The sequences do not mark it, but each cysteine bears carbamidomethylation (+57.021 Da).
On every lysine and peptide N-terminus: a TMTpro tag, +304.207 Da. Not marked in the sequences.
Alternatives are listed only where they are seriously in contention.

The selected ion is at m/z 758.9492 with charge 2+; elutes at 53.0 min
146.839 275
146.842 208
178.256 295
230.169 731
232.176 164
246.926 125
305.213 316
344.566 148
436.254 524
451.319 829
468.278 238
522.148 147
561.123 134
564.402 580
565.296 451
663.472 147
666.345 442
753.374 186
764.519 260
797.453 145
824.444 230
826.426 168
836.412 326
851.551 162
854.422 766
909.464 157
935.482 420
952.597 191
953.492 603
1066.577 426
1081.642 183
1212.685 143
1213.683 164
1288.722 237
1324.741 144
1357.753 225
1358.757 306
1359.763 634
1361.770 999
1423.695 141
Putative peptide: METSTVLK
Conf.: 99%
Mods: only the fixed ones | Calculated monoisotopic mass: 1515.8828 Da | Share of listed intensity explained: 54% | Bonds covered: 7 of 7 | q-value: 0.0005 | Organism: Homo sapiens | Neutral mass: 1515.884 Da
Explained peaks: y1 451.319 | y2 564.402 | y3 663.472 | y4 764.519 | y5 851.551 | y6 952.597 | y7 1081.642 | b1 436.254 | b2 565.296 | b3 666.345 | b4 753.374 | b5 854.422 | b6 953.492 | b7 1066.577 | b5-18 836.412 | b6-18 935.482 | a5 826.426 | intact tag 305.213

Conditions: The material is from Homo sapiens. The study asks whether the natural product sanglifehrin A, which targets the collagen chaperone cyclophilin B, reduces collagen secretion by activated myofibroblasts. The secreted proteins of TGF-beta1-stimulated IMR-90 lung fibroblasts, with and without sanglifehrin A, were profiled by TMT-labelled quantitative proteomics. Each run holds a fraction of one multiplexed pool. Sample conditions: strain: IMR-90; material: lung fibroblast culture supernatant (secretome); method: TMT multiplexed, Orbitrap Fusion Lumos; extract: tryptic peptides. Enzyme used for proteolysis: trypsin.